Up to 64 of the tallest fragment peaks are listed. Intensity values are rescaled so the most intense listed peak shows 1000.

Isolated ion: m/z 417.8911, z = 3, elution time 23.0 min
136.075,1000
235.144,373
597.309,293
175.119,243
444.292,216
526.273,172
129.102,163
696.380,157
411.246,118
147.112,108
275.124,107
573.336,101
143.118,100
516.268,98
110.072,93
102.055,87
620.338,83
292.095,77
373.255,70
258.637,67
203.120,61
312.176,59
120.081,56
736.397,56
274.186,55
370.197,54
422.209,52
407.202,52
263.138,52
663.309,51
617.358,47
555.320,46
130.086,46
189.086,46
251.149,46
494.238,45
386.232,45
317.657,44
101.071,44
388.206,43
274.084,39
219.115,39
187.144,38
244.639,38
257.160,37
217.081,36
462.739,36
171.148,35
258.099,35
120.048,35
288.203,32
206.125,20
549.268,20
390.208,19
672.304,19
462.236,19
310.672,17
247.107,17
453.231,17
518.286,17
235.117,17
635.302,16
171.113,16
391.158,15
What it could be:
#1 HHLQYEAVVR 99%
Elemental formula: C56H86N18O15 | Theoretical neutral mass: 1250.6520 Da | Precursor mass error: -0.4 ppm | Share of listed intensity explained: 48% | Order not fixed by the main ion series: none
Ions assigned:
imm(Y) 136.075
y1 175.119
y4 444.292
b2 275.124
y5 573.336
int. AV-CO 143.118
b4 516.268
imm(H) 110.072
imm(E) 102.055
y3 373.255
b4^2 258.637
y6 736.397
y2 274.186
b3-H2O 370.197
y5-H2O 555.320
int. HL 251.149
imm(Q) 101.071
b3 388.206
y2-NH3 257.160
int. AV 171.113
Probable second peptide in the scan: YVGSM(+15.99)VADVHR, charge 3, m/z 417.20; its peaks: b2 263.138, y2 312.176, y3 411.246, y4 526.273, y5 597.309, y6 696.380

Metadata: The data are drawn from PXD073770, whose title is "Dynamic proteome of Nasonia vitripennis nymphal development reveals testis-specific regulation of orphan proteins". Sample source (organism): Nasonia vitripennis. enzyme=trypsin. Spectra were acquired on Q Exactive HF.